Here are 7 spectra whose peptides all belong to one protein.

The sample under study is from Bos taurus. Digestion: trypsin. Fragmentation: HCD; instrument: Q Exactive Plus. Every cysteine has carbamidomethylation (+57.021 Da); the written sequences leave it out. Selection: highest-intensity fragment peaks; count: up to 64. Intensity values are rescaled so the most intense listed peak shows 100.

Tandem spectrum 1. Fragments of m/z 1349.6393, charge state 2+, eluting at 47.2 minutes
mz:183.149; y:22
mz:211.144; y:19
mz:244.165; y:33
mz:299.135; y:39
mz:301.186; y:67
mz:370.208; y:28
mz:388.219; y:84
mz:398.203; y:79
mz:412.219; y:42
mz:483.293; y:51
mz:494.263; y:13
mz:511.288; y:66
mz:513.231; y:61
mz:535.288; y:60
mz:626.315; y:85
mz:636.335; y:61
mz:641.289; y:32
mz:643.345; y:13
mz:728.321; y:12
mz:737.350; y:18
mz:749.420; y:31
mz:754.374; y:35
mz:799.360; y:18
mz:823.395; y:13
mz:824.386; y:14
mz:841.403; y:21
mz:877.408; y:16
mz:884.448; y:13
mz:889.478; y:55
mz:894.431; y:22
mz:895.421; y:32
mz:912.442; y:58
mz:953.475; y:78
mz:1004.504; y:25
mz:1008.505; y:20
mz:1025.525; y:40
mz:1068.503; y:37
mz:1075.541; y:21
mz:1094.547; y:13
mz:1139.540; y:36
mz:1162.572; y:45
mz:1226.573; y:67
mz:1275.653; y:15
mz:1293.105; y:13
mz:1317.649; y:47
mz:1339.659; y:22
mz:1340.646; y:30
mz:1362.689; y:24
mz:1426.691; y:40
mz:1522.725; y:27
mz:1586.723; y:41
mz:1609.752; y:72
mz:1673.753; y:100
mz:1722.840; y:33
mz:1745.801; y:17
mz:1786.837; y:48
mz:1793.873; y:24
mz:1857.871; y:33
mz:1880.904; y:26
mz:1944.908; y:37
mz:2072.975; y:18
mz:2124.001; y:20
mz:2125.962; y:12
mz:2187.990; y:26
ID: LPSNVDQSALSCSLSADGM(ox)LTFSGPK
P(correct): 0.99
Close rivals: none
Peak annotations: {"a2": 183.15, "b2": 211.14, "y2": 244.17, "int. PSN": 299.14, "y3": 301.19, "y4-H2O": 370.21, "y4": 388.22, "int. PSNV": 398.20, "b4": 412.22, "a5": 483.29, "b5-NH3": 494.26, "b5": 511.29, "int. PSNVD": 513.23, "y5": 535.29, "b6": 626.32, "y6": 636.34, "int. PSNVDQ": 641.29, "b7-NH3": 737.35, "y7": 749.42, "b7": 754.37, "b8-H2O": 823.40, "b8-NH3": 824.39, "b8": 841.40, "a9": 884.45, "y9-CH4SO": 889.48, "b9-H2O": 894.43, "b9-NH3": 895.42, "b9": 912.44, "y9": 953.48, "y10-CH4SO": 1004.50, "b10-NH3": 1008.51, "b10": 1025.53, "y10": 1068.50, "y11-CH4SO": 1075.54, "b11-H2O": 1094.55, "y11": 1139.54, "y12-CH4SO": 1162.57, "y12": 1226.57, "y13-CH4SO": 1275.65, "y25²⁺": 1293.11, "y13": 1339.66, "y14-CH4SO": 1362.69, "y14": 1426.69, "y15-CH4SO": 1522.73, "y15": 1586.72, "y16-CH4SO": 1609.75, "y16": 1673.75, "y17-CH4SO": 1722.84, "b17": 1745.80, "y17": 1786.84, "y18-CH4SO": 1793.87, "y18": 1857.87, "y19-CH4SO": 1880.90, "y19": 1944.91, "y20": 2072.98, "y21-CH4SO": 2124.00, "y21": 2187.99}

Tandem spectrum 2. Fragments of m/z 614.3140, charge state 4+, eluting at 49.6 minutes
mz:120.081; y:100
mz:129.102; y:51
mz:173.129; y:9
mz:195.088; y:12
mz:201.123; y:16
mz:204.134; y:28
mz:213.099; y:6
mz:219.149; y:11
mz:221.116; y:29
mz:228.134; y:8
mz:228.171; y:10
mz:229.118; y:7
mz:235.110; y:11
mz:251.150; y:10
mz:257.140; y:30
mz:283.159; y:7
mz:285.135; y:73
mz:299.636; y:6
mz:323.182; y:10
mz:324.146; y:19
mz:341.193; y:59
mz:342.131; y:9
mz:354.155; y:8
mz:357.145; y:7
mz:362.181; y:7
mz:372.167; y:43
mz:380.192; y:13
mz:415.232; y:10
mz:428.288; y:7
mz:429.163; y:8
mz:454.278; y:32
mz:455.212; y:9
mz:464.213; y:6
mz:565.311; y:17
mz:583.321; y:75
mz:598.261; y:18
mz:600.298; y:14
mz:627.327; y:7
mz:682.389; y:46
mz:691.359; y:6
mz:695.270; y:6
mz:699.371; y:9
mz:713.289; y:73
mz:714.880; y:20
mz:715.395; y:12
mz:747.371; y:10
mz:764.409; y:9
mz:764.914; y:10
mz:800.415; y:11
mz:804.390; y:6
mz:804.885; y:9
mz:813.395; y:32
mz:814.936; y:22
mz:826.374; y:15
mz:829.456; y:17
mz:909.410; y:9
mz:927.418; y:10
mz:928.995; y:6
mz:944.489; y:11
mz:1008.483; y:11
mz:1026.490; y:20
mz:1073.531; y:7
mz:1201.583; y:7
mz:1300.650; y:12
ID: HFSPEDLTVKVQEDFVEIHGK
P(correct): 0.99
Close rivals: none
Peak annotations: {"Imm-F": 120.08, "y1-H2O": 129.10, "int. TV-CO": 173.13, "int. HG": 195.09, "int. TV": 201.12, "y2": 204.13, "y6³⁺": 228.13, "int. VK": 228.17, "int. DL": 229.12, "b4²⁺": 235.11, "int. IH": 251.15, "a2": 257.14, "y5-H2O²⁺": 283.16, "b2": 285.14, "b5²⁺": 299.64, "y3-H2O": 323.18, "y3": 341.19, "int. PED": 342.13, "b3-H2O": 354.16, "b6²⁺": 357.15, "int. EIH-H2O": 362.18, "b3": 372.17, "int. EIH": 380.19, "y7²⁺": 415.23, "int. TVKV": 428.29, "int. SPED": 429.16, "y4": 454.28, "b8-H2O²⁺": 455.21, "b8²⁺": 464.21, "y5-H2O": 565.31, "y5": 583.32, "b5": 598.26, "b11²⁺": 627.33, "y6": 682.39, "b12²⁺": 691.36, "b6": 713.29, "y12²⁺": 714.88, "b13-NH3²⁺": 747.37, "y13²⁺": 764.41, "y13²⁺ M+1": 764.91, "b14-H2O²⁺": 804.39, "b14-NH3²⁺": 804.89, "b14²⁺": 813.40, "y14²⁺": 814.94, "b7": 826.37, "y7": 829.46, "b8-H2O": 909.41, "b8": 927.42, "y16²⁺": 929.00, "y8": 944.49, "b9-H2O": 1008.48, "b9": 1026.49, "y9": 1073.53, "y10": 1201.58, "y11": 1300.65}

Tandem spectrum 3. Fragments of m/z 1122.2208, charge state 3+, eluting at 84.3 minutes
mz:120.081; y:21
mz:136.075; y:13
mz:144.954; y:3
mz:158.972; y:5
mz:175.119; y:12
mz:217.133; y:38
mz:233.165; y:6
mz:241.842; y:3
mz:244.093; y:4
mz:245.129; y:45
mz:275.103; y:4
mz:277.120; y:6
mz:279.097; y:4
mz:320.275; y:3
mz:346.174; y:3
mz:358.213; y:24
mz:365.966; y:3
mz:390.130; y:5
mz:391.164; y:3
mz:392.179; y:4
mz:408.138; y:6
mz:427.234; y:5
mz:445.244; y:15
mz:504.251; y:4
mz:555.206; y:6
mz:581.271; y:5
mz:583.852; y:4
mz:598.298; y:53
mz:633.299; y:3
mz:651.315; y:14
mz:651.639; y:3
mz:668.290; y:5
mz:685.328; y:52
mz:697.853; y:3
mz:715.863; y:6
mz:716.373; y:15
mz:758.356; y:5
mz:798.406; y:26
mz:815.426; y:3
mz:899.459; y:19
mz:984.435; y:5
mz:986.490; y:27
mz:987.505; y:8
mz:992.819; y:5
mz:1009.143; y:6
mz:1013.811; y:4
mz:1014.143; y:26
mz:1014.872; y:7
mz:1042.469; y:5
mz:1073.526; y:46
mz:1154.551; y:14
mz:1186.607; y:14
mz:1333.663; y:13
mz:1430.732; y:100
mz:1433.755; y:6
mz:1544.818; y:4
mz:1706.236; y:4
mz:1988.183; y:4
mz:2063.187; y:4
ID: LFDQFFGEGLFEYDLLPFLSSTISPYYR
P(correct): 0.99
Close rivals: none
Peak annotations: {"Imm-F": 120.08, "Imm-Y": 136.08, "y1": 175.12, "int. PF-CO": 217.13, "a2": 233.17, "int. DQ": 244.09, "int. PF": 245.13, "int. YD": 279.10, "int. LPF": 358.21, "int. EYD-H2O": 390.13, "int. YDL": 392.18, "int. EYD": 408.14, "int. PFLS": 445.24, "b4": 504.25, "int. FEYD": 555.21, "y4-NH3": 581.27, "y4": 598.30, "b5-H2O": 633.30, "b5": 651.32, "y5": 685.33, "y12²⁺": 715.86, "y6": 798.41, "y7": 899.46, "b8": 984.44, "y8": 986.49, "y9": 1073.53, "b10": 1154.55, "y10": 1186.61, "y11": 1333.66, "y12": 1430.73}

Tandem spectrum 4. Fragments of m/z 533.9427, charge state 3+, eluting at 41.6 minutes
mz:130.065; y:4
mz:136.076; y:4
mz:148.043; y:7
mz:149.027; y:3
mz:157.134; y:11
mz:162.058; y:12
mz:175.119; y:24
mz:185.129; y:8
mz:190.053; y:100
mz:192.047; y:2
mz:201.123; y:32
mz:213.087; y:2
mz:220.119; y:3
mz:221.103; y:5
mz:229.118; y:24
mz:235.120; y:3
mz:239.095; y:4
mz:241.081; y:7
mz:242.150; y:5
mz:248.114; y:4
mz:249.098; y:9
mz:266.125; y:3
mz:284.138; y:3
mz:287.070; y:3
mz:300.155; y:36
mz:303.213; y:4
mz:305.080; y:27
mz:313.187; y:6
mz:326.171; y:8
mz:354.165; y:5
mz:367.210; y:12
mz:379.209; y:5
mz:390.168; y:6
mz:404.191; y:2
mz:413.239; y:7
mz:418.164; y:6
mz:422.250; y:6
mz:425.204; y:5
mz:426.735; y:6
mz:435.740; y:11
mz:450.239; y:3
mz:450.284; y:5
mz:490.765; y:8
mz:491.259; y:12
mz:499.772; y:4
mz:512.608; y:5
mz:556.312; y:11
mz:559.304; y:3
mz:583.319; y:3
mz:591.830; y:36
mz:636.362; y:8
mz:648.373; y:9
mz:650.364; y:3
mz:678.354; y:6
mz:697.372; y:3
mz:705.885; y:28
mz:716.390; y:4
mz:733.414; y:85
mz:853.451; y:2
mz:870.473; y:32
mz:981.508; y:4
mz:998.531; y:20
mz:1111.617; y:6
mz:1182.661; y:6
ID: (ac)-M(ox)DIAIQHPWFKR
P(correct): 0.99
Close rivals: none
Peak annotations: {"int. IA-CO": 157.13, "a1": 162.06, "y1": 175.12, "int. IA": 185.13, "b1": 190.05, "int. DI-CO": 201.12, "int. DI": 229.12, "int. HP": 235.12, "b2-CH4SO": 241.08, "int. IQ": 242.15, "int. QH": 266.13, "int. PW": 284.14, "b2-H2O": 287.07, "int. DIA": 300.16, "y2": 303.21, "b2": 305.08, "int. AIQ": 313.19, "b3-CH4SO": 354.17, "y5²⁺": 367.21, "int. IQH": 379.21, "a3": 390.17, "int. DIAI": 413.24, "b3": 418.16, "b7-H2O²⁺": 425.20, "y6²⁺": 435.74, "y3": 450.28, "y7-NH3²⁺": 491.26, "y7²⁺": 499.77, "precursor-CH4SO³⁺": 512.61, "y8²⁺": 556.31, "int. PWFK": 559.30, "y9-NH3²⁺": 583.32, "y9²⁺": 591.83, "y4": 636.36, "y10²⁺": 648.37, "y11-NH3²⁺": 697.37, "y11²⁺": 705.89, "y5-NH3": 716.39, "y5": 733.41, "y6-NH3": 853.45, "y6": 870.47, "y7-NH3": 981.51, "y7": 998.53, "y8": 1111.62, "y9": 1182.66}

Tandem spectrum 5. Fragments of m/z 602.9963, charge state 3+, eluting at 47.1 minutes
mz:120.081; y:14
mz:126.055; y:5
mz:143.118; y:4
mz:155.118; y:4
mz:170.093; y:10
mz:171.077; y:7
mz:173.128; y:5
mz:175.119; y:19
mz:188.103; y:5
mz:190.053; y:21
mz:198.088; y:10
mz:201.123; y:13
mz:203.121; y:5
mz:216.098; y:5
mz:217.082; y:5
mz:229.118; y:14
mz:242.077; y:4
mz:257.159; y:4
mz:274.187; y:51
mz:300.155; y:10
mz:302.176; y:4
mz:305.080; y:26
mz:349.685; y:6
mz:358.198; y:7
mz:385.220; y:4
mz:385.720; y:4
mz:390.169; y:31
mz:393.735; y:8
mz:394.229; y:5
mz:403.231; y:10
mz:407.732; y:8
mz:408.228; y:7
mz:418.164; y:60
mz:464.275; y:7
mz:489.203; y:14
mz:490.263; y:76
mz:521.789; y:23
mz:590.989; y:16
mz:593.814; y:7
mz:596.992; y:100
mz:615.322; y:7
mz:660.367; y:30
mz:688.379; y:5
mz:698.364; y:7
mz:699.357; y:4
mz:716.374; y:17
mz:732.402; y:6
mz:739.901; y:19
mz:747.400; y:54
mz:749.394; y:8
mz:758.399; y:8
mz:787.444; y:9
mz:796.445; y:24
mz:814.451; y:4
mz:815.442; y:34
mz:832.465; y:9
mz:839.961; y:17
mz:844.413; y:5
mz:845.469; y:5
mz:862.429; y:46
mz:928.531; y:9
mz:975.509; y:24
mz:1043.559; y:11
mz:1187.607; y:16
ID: QSLFRTVLDSGISEVR
P(correct): 0.99
Close rivals: none
Peak annotations: {"Imm-F": 120.08, "int. SL-CO": 173.13, "y1": 175.12, "a2": 188.10, "b2-H2O": 198.09, "int. SL": 201.12, "b2": 216.10, "int. SE": 217.08, "int. LD": 229.12, "y2-NH3": 257.16, "y2": 274.19, "y5²⁺": 302.18, "b6-H2O²⁺": 358.20, "y3-H2O": 385.22, "y3": 403.23, "b7-H2O²⁺": 407.73, "b7-NH3²⁺": 408.23, "b8-H2O²⁺": 464.28, "y4": 490.26, "b9-H2O²⁺": 521.79, "b11-H2O²⁺": 593.81, "precursor-H2O³⁺": 596.99, "b5-NH3": 615.32, "y6": 660.37, "b6-NH3": 716.37, "y13²⁺": 739.90, "y7": 747.40, "b14-H2O²⁺": 758.40, "y14-H2O²⁺": 787.44, "y14²⁺": 796.45, "b7-H2O": 814.45, "b7-NH3": 815.44, "b7": 832.47, "y15²⁺": 839.96, "y8-H2O": 844.41, "y8": 862.43, "b8-NH3": 928.53, "y9": 975.51, "b9-NH3": 1043.56, "b11-NH3": 1187.61}

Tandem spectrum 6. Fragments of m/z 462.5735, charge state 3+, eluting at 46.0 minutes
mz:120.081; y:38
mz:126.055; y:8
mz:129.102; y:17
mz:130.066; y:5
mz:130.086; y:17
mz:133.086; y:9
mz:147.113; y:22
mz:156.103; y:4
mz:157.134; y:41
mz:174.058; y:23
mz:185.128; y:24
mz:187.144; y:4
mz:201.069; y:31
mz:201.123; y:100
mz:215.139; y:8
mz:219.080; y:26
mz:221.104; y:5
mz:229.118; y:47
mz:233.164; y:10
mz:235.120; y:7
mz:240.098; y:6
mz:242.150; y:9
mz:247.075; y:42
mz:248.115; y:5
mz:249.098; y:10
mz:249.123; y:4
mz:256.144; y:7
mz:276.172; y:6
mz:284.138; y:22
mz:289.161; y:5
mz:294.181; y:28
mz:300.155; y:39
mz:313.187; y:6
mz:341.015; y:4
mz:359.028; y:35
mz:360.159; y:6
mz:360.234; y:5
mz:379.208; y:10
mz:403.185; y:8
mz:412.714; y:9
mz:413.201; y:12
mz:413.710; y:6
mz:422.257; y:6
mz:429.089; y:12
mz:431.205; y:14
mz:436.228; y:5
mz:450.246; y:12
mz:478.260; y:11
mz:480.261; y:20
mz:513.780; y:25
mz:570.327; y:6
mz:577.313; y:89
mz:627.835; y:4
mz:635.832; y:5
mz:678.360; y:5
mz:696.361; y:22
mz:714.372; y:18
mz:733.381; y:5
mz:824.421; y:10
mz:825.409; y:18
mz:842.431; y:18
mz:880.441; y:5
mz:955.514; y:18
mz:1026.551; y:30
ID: MDIAIQHPWFK
P(correct): 0.99
Close rivals: none
Peak annotations: {"Imm-F": 120.08, "y1-H2O": 129.10, "y1-NH3": 130.09, "y1": 147.11, "int. IA-CO": 157.13, "int. IA": 185.13, "int. DI-CO": 201.12, "a2": 219.08, "int. DI": 229.12, "int. HP": 235.12, "int. IQ": 242.15, "b2": 247.08, "int. PW-CO": 256.14, "y2-H2O": 276.17, "int. PW": 284.14, "y4²⁺": 289.16, "y2": 294.18, "int. DIA": 300.16, "int. AIQ": 313.19, "b3": 360.16, "int. IQH": 379.21, "y6-NH3²⁺": 413.20, "int. PWF": 431.21, "int. AIQH": 450.25, "y7²⁺": 478.26, "y3": 480.26, "y8²⁺": 513.78, "y9²⁺": 570.33, "y4": 577.31, "y10²⁺": 627.84, "y5": 714.37, "y6-NH3": 825.41, "y6": 842.43, "y7": 955.51, "y8": 1026.55}

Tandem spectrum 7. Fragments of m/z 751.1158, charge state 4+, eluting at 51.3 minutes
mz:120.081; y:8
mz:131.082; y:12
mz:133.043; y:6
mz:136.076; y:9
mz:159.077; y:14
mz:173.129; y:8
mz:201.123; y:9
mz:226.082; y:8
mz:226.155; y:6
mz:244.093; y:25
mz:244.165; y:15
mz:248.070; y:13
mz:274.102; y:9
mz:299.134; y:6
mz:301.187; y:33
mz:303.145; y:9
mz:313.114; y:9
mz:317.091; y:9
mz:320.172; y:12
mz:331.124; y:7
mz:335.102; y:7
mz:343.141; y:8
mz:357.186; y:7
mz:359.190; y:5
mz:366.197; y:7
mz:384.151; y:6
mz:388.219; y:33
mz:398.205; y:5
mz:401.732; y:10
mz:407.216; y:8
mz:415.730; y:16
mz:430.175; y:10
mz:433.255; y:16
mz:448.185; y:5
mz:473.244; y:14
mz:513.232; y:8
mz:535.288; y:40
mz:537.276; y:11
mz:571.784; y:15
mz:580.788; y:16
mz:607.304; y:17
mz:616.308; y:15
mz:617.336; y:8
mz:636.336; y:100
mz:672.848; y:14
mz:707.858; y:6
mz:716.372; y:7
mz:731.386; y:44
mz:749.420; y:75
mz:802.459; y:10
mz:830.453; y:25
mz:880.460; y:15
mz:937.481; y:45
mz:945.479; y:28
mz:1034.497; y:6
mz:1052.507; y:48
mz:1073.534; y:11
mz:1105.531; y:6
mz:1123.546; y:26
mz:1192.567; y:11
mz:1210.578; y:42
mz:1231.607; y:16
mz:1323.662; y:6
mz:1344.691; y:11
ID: YRLPSNVDQSALSCSLSADGMLTFSGPK
P(correct): 0.99
Close rivals: none
Peak annotations: {"Imm-F": 120.08, "int. SA-CO": 131.08, "Imm-C(cam)": 133.04, "Imm-Y": 136.08, "int. SA": 159.08, "int. LS-CO": 173.13, "int. LS": 201.12, "y2-H2O": 226.16, "int. DQ": 244.09, "y2": 244.17, "int. SC": 248.07, "int. SAD": 274.10, "int. PSN": 299.13, "y3": 301.19, "b2-NH3": 303.15, "int. DQS-H2O": 313.11, "int. SCS-H2O": 317.09, "b2": 320.17, "int. DQS": 331.12, "int. SCS": 335.10, "int. SALS": 359.19, "b6²⁺": 366.20, "y4": 388.22, "int. PSNV": 398.21, "b7-NH3²⁺": 407.22, "b7²⁺": 415.73, "b3": 433.26, "int. LSCS": 448.19, "b8²⁺": 473.24, "int. PSNVD": 513.23, "y5": 535.29, "b9²⁺": 537.28, "b10-H2O²⁺": 571.78, "b10²⁺": 580.79, "b11-H2O²⁺": 607.30, "b11²⁺": 616.31, "b5": 617.34, "y6": 636.34, "b12²⁺": 672.85, "b13-NH3²⁺": 707.86, "b13²⁺": 716.37, "b6": 731.39, "y7": 749.42, "a7": 802.46, "b7": 830.45, "y8": 880.46, "y9": 937.48, "b8": 945.48, "y10-H2O": 1034.50, "y10": 1052.51, "b9": 1073.53, "y11-H2O": 1105.53, "y11": 1123.55, "y12-H2O": 1192.57, "y12": 1210.58, "b11": 1231.61, "y13": 1323.66, "b12": 1344.69}

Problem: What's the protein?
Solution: Alpha-crystallin A chain (CRYAA, P02470).

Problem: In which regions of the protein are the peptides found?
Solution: MDIAIQHPWFK (1-11), MDIAIQHPWFKR (1-12), LFDQFFGEGLFEYDLLPFLSSTISPYYR (22-49), QSLFRTVLDSGISEVR (50-65), HFSPEDLTVKVQEDFVEIHGK (79-99), YRLPSNVDQSALSCSLSADGMLTFSGPK (118-145), LPSNVDQSALSCSLSADGMLTFSGPK (120-145).

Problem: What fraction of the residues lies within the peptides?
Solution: Out of 173 residues, 105; that is 61%.